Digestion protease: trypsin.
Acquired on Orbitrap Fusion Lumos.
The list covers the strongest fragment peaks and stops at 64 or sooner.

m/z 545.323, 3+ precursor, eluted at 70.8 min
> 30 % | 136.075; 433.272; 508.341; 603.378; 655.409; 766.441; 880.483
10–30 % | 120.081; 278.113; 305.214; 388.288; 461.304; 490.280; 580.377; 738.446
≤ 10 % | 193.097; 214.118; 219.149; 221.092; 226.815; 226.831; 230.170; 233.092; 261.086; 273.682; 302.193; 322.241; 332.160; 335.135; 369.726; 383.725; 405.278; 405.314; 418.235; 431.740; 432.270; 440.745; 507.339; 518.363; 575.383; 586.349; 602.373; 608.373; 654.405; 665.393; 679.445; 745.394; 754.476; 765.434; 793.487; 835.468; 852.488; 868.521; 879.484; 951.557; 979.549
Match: (tmtpro)-QLGYNVFK(tmtpro)G
Estimated probability: 0.99
Also possible: none
Modifications: a TMTpro tag on the N-terminus and a TMTpro tag on K8
Elemental formula: C64[13C]14H122N14[15N]4O19
Matched intensity: 81%
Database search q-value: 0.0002
Neutral mass: 1632.947 Da
Peak identities: 120.08 -> imm. F, 136.08 -> imm. Y, 193.10 -> int GY-CO, 214.12 -> int NV, 221.09 -> int GY, 278.11 -> int YN, 305.21 -> tag ion, 335.14 -> int GYN, 405.28 -> a1, 433.27 -> b1, 508.34 -> y2, 518.36 -> a2, 575.38 -> a3, 580.38 -> int FK(tmtpro), 586.35 -> b3-NH3, 603.38 -> b3, 655.41 -> y3, 679.45 -> int VFK(tmtpro), 738.45 -> a4, 754.48 -> y4, 766.44 -> b4, 793.49 -> int NVFK(tmtpro), 852.49 -> a5, 868.52 -> y5, 880.48 -> b5, 951.56 -> a6, 979.55 -> b6